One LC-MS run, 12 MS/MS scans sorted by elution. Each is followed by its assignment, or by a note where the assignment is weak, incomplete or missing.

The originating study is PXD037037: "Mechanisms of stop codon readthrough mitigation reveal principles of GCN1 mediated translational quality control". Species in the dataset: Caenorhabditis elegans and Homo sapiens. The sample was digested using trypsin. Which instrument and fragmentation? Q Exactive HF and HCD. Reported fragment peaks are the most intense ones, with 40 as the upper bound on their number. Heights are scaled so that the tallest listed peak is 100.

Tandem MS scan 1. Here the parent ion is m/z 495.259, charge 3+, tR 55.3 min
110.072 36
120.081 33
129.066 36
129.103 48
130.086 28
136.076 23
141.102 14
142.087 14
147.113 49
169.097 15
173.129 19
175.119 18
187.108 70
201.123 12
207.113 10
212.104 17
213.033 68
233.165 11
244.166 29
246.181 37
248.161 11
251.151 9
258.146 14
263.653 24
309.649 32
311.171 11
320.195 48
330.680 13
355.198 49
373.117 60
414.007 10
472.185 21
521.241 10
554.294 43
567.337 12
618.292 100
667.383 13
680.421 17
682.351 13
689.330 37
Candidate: GAPAK[Carboxymethyl]AGAIAPC[Carbamidomethyl]DVK (0.70)
Observed mass: 1482.755 Da
Assignments:
129.066	b2+
129.103	y1-H2O+
130.086	y1-NH3+
147.113	y1+
246.181	y2+
309.649	y5++
355.198	int. PAK[Carboxymethyl]
373.117	int. PC[Carbamidomethyl]D
472.185	int. PC[Carbamidomethyl]DV
521.241	y4+
554.294	b6+
618.292	y5+
682.351	b8+
689.330	y6+

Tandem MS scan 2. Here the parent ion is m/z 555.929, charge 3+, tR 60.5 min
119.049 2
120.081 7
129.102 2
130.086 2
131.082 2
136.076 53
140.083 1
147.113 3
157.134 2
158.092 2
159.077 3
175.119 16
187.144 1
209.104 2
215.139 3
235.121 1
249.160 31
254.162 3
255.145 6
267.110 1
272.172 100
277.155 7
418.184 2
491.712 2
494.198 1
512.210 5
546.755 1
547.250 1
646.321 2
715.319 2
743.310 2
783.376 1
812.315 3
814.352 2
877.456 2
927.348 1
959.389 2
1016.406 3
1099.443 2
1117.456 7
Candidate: YLTGFGNEHATSDPR as its M+1 isotope (0.80)
Observed mass: 1664.765 Da (M+1 peak)
Assignments:
120.081	immonium F
131.082	int. TG-CO
136.076	immonium Y
158.092	y1-NH3+
159.077	int. TG
175.119	y1+
187.144	int. LT-CO
209.104	int. HA
215.139	int. LT
249.160	a2+
254.162	y2-H2O+
255.145	y2-NH3+
267.110	int. EH
272.172	y2+
277.155	b2+
646.321	y6+
783.376	y7+

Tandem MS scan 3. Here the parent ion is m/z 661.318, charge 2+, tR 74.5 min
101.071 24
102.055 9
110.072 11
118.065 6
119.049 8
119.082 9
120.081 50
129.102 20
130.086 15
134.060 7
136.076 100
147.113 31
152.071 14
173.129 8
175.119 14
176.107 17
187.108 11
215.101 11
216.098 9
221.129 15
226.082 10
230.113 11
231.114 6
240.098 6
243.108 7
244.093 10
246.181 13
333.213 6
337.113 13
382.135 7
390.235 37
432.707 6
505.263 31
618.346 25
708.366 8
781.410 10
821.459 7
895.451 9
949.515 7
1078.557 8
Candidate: QDEQIERFEK (0.75)
Observed mass: 1320.621 Da
Assignments:
101.071	a1+
102.055	immonium E
120.081	immonium F
129.102	y1-H2O+
130.086	y1-NH3+
147.113	y1+
216.098	a2+
226.082	b2-H2O+
244.093	b2+
708.366	y5+
821.459	y6+
949.515	y7+
1078.557	y8+

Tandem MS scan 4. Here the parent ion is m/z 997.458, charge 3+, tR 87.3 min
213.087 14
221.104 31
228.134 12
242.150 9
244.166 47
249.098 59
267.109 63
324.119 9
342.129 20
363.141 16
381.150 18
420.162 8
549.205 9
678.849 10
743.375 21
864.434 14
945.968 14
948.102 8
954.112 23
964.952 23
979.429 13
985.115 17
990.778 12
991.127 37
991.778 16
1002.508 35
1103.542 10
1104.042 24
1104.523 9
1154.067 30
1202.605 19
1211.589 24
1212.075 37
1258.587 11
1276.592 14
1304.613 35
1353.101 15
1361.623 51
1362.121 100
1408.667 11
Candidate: EHNGEDTSDLYLEEREAEIQQAQQR as its M+2 isotope (0.90)
Modifications: none; Observed mass: 2989.352 Da (M+2 peak)
Assignments:
242.150	int. IQ
249.098	b2-H2O+
267.109	b2+
363.141	b3-H2O+
381.150	b3+
420.162	b4-H2O+
549.205	b5-H2O+
678.849	y11++
743.375	y12++
864.434	y14++
945.968	y15++
990.778	parent-H2O+++
991.127	parent-NH3+++
1002.508	y16++
1103.542	y18++
1104.042	y18++ M+1
1154.067	y19++
1211.589	y20++
1304.613	y22++
1353.101	y23-NH3++
1361.623	y23++
1362.121	y23++ M+1

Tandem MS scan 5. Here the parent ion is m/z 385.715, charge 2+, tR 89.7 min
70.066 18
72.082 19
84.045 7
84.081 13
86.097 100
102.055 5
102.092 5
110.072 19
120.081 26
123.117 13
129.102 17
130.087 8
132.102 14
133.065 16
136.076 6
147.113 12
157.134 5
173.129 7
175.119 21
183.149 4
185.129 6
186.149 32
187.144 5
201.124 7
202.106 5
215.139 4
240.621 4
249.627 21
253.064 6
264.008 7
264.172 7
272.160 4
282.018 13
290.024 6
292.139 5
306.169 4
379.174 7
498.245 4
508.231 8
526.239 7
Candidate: PGHSFLL (0.55)
Observed mass: 769.415 Da
Assignments:
70.066	immonium P
86.097	immonium L/I
110.072	immonium H
120.081	immonium F
132.102	y1+
292.139	b3+
379.174	b4+
498.245	a5+
508.231	b5-H2O+
526.239	b5+

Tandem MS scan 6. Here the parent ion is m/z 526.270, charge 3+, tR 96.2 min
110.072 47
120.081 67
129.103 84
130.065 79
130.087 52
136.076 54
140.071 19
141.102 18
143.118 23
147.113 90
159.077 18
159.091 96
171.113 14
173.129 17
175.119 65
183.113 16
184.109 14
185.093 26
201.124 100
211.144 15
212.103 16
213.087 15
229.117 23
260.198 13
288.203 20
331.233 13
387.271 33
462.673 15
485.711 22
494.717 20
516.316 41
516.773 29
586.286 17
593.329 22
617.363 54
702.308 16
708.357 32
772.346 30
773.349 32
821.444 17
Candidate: KPSASDADWTEVLR as its M+2 isotope (0.99)
Modifications: none; Observed mass: 1575.788 Da (M+2 peak)
Assignments:
159.091	immonium W
175.119	y1+
288.203	y2+
387.271	y3+
516.316	y4+
586.286	b6+
617.363	y5+
772.346	b8+
773.349	b8+ M+1

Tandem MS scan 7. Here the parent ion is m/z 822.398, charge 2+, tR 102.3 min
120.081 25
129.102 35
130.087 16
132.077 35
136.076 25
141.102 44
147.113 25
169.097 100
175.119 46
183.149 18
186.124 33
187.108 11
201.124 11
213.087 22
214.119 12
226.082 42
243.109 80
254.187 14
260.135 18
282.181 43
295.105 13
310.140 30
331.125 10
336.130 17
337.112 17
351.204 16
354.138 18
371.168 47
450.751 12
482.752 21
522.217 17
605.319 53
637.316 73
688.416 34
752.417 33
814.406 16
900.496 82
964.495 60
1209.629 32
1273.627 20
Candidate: NQQPPDPN[Deamidated]GILFM[Oxidation]R (0.80)
Observed mass: 1642.781 Da
Assignments:
120.081	immonium F
175.119	y1+
226.082	b2-NH3+
243.109	b2+
310.140	int. PPD
354.138	b3-NH3+
371.168	b3+
450.751	y8-CH4SO++
482.752	y8++
522.217	int. PPDPN[Deamidated]
605.319	y11-CH4SO++
637.316	y11++
688.416	y6-CH4SO+
752.417	y6+
900.496	y8-CH4SO+
964.495	y8+
1209.629	y11-CH4SO+
1273.627	y11+

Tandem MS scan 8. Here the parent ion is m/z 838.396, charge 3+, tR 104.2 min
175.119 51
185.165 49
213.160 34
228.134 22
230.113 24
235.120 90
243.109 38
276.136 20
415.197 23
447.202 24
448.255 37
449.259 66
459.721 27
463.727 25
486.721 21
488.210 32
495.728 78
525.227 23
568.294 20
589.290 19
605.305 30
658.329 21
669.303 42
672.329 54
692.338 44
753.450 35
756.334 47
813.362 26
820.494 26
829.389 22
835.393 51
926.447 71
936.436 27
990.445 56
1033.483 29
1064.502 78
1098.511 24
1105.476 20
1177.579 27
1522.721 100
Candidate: RTDDALYTQIMVDPHSPSM[Oxidation]YR as its M+1 isotope (0.80) or RTDDALYTQIMVDPHSP[Oxidation]SMYR as its M+1 isotope (0.15)
Observed mass: 2512.166 Da (M+1 peak)
Assignments under the best match:
175.119	y1+
230.113	int. TQ
235.120	int. PH
243.109	y3++
447.202	y7++
459.721	b8-H2O++
463.727	y8-CH4SO++
486.721	y8-H2O++
488.210	b4+
495.728	y8++
589.290	b10++
605.305	y5-CH4SO+
669.303	y5+
672.329	b6+
692.338	y6-CH4SO+
756.334	y6+
829.389	y7-CH4SO+
835.393	b7+
926.447	y8-CH4SO+
936.436	b8+
990.445	y8+
1064.502	b9+
1105.476	y9+
1177.579	b10+
1522.721	b13+

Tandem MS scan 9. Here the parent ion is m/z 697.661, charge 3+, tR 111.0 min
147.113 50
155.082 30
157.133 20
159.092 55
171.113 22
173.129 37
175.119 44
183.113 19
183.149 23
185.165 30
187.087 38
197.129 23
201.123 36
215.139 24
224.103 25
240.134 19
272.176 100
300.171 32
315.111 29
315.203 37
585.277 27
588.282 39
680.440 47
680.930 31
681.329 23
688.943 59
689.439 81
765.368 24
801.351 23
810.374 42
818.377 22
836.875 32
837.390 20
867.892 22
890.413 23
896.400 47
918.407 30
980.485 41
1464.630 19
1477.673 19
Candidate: LWGPC[Carbamidomethyl]TGTETIRFEDHAT (0.60)
Observed mass: 2089.961 Da
Assignments:
159.092	immonium W
272.176	a2+
300.171	b2+
315.111	int. GPC[Carbamidomethyl]
810.374	y14-H2O++
867.892	y15++
896.400	y16++
1477.673	y13+

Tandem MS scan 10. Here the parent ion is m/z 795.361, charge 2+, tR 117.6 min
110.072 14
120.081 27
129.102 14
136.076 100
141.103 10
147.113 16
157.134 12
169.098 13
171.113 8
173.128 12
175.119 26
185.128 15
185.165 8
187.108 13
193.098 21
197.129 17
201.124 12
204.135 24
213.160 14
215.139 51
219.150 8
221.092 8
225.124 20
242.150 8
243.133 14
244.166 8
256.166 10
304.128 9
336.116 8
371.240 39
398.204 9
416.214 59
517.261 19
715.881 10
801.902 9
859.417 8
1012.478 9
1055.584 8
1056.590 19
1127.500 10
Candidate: ELGYDGGSFFTPDGK (0.99)
Modifications: none; Observed mass: 1588.707 Da
Assignments:
120.081	immonium F
129.102	y1-H2O+
136.076	immonium Y
147.113	y1+
171.113	int. LG
187.108	y2-NH3+
193.098	int. GY-CO
204.135	y2+
215.139	a2+
221.092	int. GY
225.124	b2-H2O+
243.133	b2+
398.204	y4-H2O+
416.214	y4+
517.261	y5+
1012.478	y10+
1127.500	y11+

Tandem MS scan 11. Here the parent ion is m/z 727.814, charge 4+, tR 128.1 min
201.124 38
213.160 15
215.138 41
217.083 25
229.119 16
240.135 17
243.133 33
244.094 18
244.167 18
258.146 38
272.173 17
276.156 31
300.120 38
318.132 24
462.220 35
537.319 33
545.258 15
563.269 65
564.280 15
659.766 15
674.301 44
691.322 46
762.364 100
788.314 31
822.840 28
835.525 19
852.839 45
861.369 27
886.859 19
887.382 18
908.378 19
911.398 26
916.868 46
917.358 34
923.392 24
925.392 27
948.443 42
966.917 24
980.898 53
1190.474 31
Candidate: TSELVYNQESEWAEQQWAQTGEEK + a calcium ion in place of two protons (+37.947 Da) (site open) (0.40)
Observed mass: 2907.227 Da
Assignments:
258.146	y2-H2O+
276.156	y2+
300.120	b3-H2O+
318.132	b3+
462.220	y4+
545.258	y5-H2O+
563.269	y5+
674.301	y6-NH3+
691.322	y6+
762.364	y7+
948.443	y8+

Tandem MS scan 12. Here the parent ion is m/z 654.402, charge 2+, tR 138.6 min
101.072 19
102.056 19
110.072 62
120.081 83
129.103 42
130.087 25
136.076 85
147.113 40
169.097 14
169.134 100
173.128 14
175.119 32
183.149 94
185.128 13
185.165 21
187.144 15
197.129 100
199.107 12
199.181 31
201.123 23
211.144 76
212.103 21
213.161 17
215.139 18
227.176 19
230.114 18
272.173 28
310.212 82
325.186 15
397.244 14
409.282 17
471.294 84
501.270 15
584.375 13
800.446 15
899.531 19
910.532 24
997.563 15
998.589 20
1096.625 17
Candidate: PVLVVTDIPNLK (0.99)
Modifications: none; Observed mass: 1306.789 Da
Assignments:
129.103	y1-H2O+
130.087	y1-NH3+
147.113	y1+
169.134	a2+
197.129	b2+
310.212	b3+
325.186	int. IPN
409.282	b4+
471.294	y4+
584.375	y5+
800.446	y7+
998.589	y9+